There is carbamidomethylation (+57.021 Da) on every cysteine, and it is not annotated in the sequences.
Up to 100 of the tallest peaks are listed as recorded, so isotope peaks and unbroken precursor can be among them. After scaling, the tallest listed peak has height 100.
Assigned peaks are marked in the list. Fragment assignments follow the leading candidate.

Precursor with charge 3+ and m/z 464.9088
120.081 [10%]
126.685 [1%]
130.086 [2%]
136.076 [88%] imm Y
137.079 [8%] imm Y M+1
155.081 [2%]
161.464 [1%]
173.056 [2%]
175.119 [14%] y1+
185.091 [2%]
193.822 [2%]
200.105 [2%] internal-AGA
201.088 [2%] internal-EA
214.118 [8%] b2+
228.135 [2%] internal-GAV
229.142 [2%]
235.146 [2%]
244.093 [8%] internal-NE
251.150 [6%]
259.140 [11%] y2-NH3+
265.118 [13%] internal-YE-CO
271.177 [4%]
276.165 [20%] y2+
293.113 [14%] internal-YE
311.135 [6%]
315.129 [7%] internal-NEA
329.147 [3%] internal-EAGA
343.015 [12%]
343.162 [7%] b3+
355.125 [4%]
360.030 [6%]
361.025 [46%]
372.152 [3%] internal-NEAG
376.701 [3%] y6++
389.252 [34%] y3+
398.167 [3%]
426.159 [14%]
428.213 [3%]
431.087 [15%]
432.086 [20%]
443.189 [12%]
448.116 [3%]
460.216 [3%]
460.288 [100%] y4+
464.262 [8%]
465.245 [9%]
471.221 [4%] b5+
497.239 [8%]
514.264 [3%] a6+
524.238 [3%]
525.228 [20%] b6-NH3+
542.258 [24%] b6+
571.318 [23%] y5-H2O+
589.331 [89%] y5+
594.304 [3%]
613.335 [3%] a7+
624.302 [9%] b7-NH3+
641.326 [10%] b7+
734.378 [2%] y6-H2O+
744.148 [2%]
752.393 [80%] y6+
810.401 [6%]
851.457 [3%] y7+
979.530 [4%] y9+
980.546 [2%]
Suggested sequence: VNEAGAVYEALTR (99%)
Modified residues: none
Calculated mass: 1391.7045 Da
Backbone bonds with an ion: 11 of 12
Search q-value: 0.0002
Measured neutral mass: 1391.705 Da

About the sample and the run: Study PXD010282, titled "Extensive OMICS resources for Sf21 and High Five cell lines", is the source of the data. Organisms in this study: Spodoptera frugiperda and Trichoplusia ni. The sample: strain: High Five; material: cells; extract: tryptic peptides, high pH reversed-phase prefractionated; method: MaxQuant Andromeda peak list, HCD FTMS. enzyme=trypsin. Where isotope peaks gave a fragment's charge, it was converted to its singly charged m/z.